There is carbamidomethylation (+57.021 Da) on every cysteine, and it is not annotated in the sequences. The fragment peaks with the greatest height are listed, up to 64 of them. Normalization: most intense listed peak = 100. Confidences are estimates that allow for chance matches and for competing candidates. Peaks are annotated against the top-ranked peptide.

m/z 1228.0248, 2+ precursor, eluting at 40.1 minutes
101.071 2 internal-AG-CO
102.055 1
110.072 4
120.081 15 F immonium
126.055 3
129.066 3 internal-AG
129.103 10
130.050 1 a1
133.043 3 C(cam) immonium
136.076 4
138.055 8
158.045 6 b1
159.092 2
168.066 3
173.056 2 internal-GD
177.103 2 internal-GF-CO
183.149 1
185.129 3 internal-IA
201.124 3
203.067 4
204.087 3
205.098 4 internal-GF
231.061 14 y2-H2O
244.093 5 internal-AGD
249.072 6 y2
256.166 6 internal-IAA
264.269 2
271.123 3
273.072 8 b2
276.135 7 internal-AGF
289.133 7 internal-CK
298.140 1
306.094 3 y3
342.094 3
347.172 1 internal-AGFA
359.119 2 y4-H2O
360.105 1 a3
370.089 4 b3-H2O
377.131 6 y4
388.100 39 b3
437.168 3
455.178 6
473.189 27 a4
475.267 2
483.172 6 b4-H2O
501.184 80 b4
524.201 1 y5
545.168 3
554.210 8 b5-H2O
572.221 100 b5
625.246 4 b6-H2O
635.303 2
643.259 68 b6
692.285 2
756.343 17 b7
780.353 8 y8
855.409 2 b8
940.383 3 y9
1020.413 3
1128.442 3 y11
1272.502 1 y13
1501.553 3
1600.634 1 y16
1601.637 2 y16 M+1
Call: (+42.01)-DDDIAALVVDNGSGMCKAGFAGDD
Conf.: 0.99
Modifications: acetylation on the N-terminus
Calculated monoisotopic mass: 2454.0315 Da
Precursor mass error: +1.4 ppm
From protein: Actin, cytoplasmic 1 (ACTB, P60709)
Organism: Homo sapiens
Precursor neutral mass: 2454.035 Da
Order taken from the database: V9-N11, G12-S13, G14-M15, K17-G19

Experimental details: The sample under study is from Homo sapiens. Conditions of this sample: strain: EBV-transformed B-lymphoblastoid cell line; material: cells; medium: RPMI with 10% fetal calf serum; extract: HLA-DQ bound peptides, anti-DQ affinity purification and acid elution; method: nano-LC C18, Q Exactive data-dependent acquisition, positive mode. Fragmentation mode: HCD.